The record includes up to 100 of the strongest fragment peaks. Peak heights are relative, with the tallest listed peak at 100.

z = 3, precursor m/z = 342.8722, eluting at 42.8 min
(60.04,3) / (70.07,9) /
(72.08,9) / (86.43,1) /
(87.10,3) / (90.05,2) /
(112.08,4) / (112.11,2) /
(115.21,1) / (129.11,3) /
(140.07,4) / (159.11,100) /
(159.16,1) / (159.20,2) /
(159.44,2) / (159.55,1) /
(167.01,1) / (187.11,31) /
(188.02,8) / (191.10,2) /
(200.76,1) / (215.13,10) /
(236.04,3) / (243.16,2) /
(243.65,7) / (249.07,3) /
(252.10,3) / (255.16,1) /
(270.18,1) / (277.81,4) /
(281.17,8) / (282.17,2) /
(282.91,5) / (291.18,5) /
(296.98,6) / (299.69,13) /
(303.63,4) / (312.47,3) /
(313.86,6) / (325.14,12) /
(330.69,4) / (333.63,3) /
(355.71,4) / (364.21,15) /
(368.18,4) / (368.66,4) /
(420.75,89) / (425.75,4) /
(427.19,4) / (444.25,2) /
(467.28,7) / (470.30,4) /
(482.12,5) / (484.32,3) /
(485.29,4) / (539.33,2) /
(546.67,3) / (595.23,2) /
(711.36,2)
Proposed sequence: SVLELPGRR 0.99
Modifications: none
Calculated monoisotopic mass: 1025.5982 Da
Precursor error: -3.3 ppm
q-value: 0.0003
Species: Haloferax mediterranei
Order taken from the database: P6-R9
Fragment matches:
485.29 y4
299.69 y5^2
364.21 y6^2
420.75 y7^2
470.30 y8^2
313.86 y8^3
187.11 b2
467.28 y4-18
291.18 y5-17^2
355.71 y6-17^2
60.04 a1
159.11 a2
70.07 Imm-P
72.08 Imm-V

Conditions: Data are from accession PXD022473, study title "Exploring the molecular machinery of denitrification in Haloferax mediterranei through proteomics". The biological source of the sample is Haloferax mediterranei ATCC 33500. The sample: strain: R-4 (ATCC 33500); material: membrane fraction (detergent micelles); genotype: wild type; treatment: anaerobic with 50 mM nitrate (denitrifying); time: 6 days anaerobic incubation; medium: 20% salt water with 0.5% yeast extract; extract: Triton X-100 solubilised membrane proteins; method: reversed-phase peptide LC, positive ESI QTOF, Auto MS/MS. Protease: trypsin. The data were collected using CID fragmentation.